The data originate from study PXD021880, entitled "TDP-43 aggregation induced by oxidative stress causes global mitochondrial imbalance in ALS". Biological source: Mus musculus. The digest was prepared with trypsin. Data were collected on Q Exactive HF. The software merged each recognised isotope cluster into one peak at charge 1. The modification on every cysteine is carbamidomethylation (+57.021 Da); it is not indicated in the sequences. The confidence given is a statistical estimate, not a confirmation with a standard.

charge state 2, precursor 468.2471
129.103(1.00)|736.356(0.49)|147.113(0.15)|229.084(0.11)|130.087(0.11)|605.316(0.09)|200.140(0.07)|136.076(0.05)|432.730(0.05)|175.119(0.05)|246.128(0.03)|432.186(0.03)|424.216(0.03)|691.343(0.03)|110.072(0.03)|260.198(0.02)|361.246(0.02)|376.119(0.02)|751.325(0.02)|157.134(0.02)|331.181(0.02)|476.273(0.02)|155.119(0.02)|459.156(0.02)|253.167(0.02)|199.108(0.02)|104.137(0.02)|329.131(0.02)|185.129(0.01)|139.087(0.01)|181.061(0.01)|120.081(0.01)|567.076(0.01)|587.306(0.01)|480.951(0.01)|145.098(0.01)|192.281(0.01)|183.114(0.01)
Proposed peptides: {"AKMEDTLK": "99%"}
Modified residues: none; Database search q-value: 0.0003; Observed mass: 934.480 Da; Order not fixed by the main ion series: none
What each peak is:
129.103 → y1-H2O
130.087 → y1-NH3
147.113 → y1
183.114 → b2-NH3
200.140 → b2
260.198 → y2
331.181 → b3
361.246 → y3
376.119 → int(MED)
424.216 → y7-NH3^2
432.730 → y7^2
476.273 → y4
587.306 → y5-H2O
605.316 → y5
736.356 → y6